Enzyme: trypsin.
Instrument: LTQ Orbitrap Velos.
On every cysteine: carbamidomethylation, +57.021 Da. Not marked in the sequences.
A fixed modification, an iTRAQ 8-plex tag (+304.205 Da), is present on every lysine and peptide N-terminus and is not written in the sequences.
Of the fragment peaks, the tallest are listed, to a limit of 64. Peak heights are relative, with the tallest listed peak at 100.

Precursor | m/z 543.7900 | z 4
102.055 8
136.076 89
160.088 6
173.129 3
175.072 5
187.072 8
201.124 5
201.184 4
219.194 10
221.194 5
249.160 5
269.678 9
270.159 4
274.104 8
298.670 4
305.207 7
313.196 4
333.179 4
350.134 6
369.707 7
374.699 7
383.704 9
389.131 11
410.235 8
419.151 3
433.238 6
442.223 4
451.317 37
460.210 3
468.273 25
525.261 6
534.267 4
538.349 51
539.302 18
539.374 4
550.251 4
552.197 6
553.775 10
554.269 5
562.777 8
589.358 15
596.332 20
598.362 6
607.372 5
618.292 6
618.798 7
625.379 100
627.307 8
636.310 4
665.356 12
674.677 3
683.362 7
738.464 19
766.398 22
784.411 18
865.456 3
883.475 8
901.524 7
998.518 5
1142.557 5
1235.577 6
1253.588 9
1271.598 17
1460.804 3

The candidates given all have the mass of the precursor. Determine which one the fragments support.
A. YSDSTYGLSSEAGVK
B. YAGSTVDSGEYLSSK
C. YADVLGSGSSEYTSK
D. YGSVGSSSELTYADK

B - YAGSTVDSGEYLSSK. Count the b and y ions that match: 2 for A, 14 for B, 4 for C and 2 for D.

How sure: 99%
Assignments: y3 625.379; imm(Y) 136.076; y2 538.349; y1 451.317; b1 468.273; b5-H2O 766.398; b3 596.332; y4 738.464; b5 784.411; b10 1271.598; b4-H2O 665.356; internal DSGE 389.131; y2++ 269.678; b10-H2O 1253.588; internal SGE 274.104; imm(E) 102.055; b6 883.475; internal GE 187.072; b4 683.362; y5 901.524; internal GEY 350.134; internal SS 175.072; b9 1142.557; internal TV 201.124; y3-H2O 607.372; y3++ 313.196; internal TV-CO 173.129